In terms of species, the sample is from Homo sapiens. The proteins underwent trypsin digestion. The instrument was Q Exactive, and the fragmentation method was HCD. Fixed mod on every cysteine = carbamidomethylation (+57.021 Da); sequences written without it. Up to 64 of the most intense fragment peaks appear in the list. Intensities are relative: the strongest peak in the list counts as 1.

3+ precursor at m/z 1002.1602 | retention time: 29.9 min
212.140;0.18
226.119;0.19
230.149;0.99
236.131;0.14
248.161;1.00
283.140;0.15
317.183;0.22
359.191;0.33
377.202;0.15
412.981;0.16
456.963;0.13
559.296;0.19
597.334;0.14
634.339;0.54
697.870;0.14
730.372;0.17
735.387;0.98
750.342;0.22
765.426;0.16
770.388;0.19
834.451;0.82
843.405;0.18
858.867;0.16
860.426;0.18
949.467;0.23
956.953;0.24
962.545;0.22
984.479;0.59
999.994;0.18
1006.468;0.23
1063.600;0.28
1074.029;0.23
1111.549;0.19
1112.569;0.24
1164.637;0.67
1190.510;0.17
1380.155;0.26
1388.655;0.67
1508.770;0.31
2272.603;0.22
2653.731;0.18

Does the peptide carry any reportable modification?
No modifications to list.

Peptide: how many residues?
29 residues long.

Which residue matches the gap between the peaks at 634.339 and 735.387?
Gap of 101.048 observed, consistent with residue mass 101.048 for threonine (T).

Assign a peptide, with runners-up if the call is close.
TKSENGLEFTSSGSANTETTKVTGSLETK 99%

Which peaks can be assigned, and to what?
212.140 b2-H2O, 230.149 b2, 248.161 y2, 317.183 b3, 359.191 y3-H2O, 377.202 y3, 634.339 y6, 697.870 y13++, 730.372 b7, 735.387 y7, 834.451 y8, 949.467 y19++, 962.545 y9, 999.994 y20++, 1006.468 b9, 1063.600 y10, 1164.637 y11, 1508.770 y14